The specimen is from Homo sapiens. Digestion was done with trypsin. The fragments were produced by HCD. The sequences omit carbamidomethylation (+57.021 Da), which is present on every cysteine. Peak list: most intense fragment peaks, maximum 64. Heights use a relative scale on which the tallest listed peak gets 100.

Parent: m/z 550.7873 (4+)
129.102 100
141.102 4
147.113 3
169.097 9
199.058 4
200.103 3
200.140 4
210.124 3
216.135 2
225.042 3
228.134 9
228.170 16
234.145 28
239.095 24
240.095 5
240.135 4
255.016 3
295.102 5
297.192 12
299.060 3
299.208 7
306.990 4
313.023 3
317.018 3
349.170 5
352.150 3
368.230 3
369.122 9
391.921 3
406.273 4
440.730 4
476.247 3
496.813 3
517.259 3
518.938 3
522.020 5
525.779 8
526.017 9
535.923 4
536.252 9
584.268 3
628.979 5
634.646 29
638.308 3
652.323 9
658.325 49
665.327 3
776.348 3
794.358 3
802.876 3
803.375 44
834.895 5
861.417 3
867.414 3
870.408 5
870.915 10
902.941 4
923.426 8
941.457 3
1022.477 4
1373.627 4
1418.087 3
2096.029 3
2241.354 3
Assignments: 129.102 is y1-H2O; 141.102 is b3-H2O^2+; 147.113 is y1; 169.097 is int(AP); 200.140 is int(KA); 216.135 is y2-H2O; 228.170 is b2; 234.145 is y2; 240.135 is int(APA); 297.192 is int(KAP); 299.208 is b3; 349.170 is y3; 368.230 is int(KAPA); 525.779 is b11^2+; 526.017 is y20^4+; 535.923 is y15^3+; 584.268 is int(PGDEGK); 634.646 is y18^3+; 658.325 is y19^3+; 665.327 is y6; 776.348 is y7-H2O; 794.358 is y7; 803.375 is y15^2+; 867.414 is y16^2+; 902.941 is y17^2+; 923.426 is y8; 1022.477 is y9
Ranked matches: {"VKAPAKPGDEGKVEQ[Deamidated]GMKDSK": 0.99}
Molecular formula: C93H158N26O33S; Error: -0.2 ppm; Protein match: Pleckstrin homology domain-containing family G member 5 (PLEKHG5, O94827); Residues: 145-165; Neutral mass: 2199.120 Da; Order not fixed by the main ion series: P7-G11, G16-K18